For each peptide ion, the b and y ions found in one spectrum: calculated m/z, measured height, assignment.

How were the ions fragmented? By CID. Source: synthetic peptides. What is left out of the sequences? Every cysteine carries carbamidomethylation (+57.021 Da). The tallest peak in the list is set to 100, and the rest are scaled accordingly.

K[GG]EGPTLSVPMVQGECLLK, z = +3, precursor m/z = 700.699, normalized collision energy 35
260.197(2) = y2
314.158(1) = b5^2
372.188(2) = b2
373.281(3) = y3
414.217(2) = b7^2
424.221(2) = y7^2
429.209(2) = b3
463.751(10) = b8^2
473.755(4) = y8^2
512.277(4) = b9^2
526.262(1) = b4
533.312(6) = y4
539.275(1) = y9^2
577.797(5) = b10^2
587.802(100) = y10^2
627.310(14) = b5
637.336(8) = y11^2
662.354(10) = y5
691.361(12) = b12^2
719.376(21) = y6
737.394(2) = y13^2
740.394(7) = b6
784.393(10) = b14^2
787.918(2) = y14^2
827.426(9) = b7
836.444(2) = y15^2
847.434(13) = y7
864.408(5) = b15^2
864.955(3) = y16^2
920.950(5) = b16^2
926.494(51) = b8
929.476(4) = y17^2
946.503(6) = y8
977.492(15) = b17^2
1077.543(2) = y9
1154.587(1) = b10
1174.596(36) = y10
1253.656(2) = b11

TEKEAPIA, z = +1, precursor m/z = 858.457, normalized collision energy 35
300.192(4) = y3
359.193(5) = b3
371.229(6) = y4
488.235(17) = b4
559.272(100) = b5
628.366(20) = y6
656.325(4) = b6
757.409(2) = y7
769.409(47) = b7

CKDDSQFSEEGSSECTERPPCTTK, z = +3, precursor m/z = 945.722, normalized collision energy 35
289.133(2) = b2
352.176(2) = y6^2
367.642(2) = b6^2
404.160(4) = b3
430.226(7) = y7^2
484.693(1) = b8^2
509.239(3) = y4
519.187(9) = b4
545.271(3) = y9^2
549.214(2) = b9^2
606.219(8) = b5
613.735(2) = b10^2
625.287(13) = y10^2
642.246(1) = b11^2
685.762(12) = b12^2
689.808(3) = y11^2
703.344(31) = y6
729.278(4) = b13^2
733.324(10) = y12^2
734.277(6) = b6
776.840(6) = y13^2
805.351(40) = y14^2
859.445(15) = y7
869.872(33) = y15^2
881.346(31) = b7
924.338(10) = b16^2
934.393(13) = y16^2
977.909(53) = y17^2
988.488(5) = y8
1051.444(56) = y18^2
1066.910(28) = b18^2
1089.536(4) = y9
1097.420(13) = b9
1115.473(18) = y19^2
1158.989(58) = y20^2
1216.502(38) = y21^2
1226.463(9) = b10
1243.978(2) = b21^2
1249.566(5) = y10
1274.016(100) = y22^2
1283.484(2) = b11
1294.502(3) = b22^2
1338.063(1) = y23^2
1345.026(4) = b23^2
1370.516(2) = b12
1378.609(4) = y11
1552.673(2) = y13
1586.591(2) = b14
1609.694(6) = y14
1738.737(3) = y15
1976.712(2) = b17

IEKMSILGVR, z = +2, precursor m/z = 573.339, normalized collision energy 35
175.119(3) = y1
243.134(6) = b2
274.187(1) = y2
331.209(12) = y3
371.229(7) = b3
444.293(17) = y4
452.276(100) = y8^2
486.283(2) = b9^2
502.269(22) = b4
516.797(16) = y9^2
557.377(12) = y5
589.301(3) = b5
644.409(51) = y6
702.385(7) = b6
775.449(71) = y7
815.470(9) = b7
872.491(2) = b8
903.544(29) = y8
971.559(6) = b9
1032.587(2) = y9

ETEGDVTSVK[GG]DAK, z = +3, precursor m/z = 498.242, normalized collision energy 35
147.113(3) = y1
218.150(51) = y2
231.098(2) = b2
288.161(3) = y4^2
333.177(22) = y3
337.695(12) = y5^2
360.140(3) = b3
381.211(33) = y6^2
417.162(3) = b4
431.735(34) = y7^2
481.269(42) = y8^2
532.189(76) = b5
538.783(15) = y9^2
567.293(4) = y10^2
575.315(57) = y4
580.775(18) = b10^2
631.257(38) = b6
638.289(100) = b11^2
673.807(24) = b12^2
674.383(20) = y5
682.339(53) = y12^2
732.305(9) = b7
761.415(39) = y6
819.337(3) = b8
862.463(4) = y7
918.405(6) = b9

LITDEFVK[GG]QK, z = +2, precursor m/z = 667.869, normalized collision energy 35
227.175(15) = b2
275.171(9) = y2
328.223(9) = b3
382.227(2) = y5^2
443.250(10) = b4
446.748(5) = y6^2
504.261(5) = y7^2
517.309(76) = y3
554.785(100) = y8^2
572.293(17) = b5
594.817(4) = b9^2
611.327(61) = y9^2
616.378(44) = y4
719.361(16) = b6
763.446(52) = y5
818.429(26) = b7
892.489(26) = y6
1007.516(28) = y7
1060.567(18) = b8
1108.563(89) = y8
1188.626(12) = b9
1221.647(1) = y9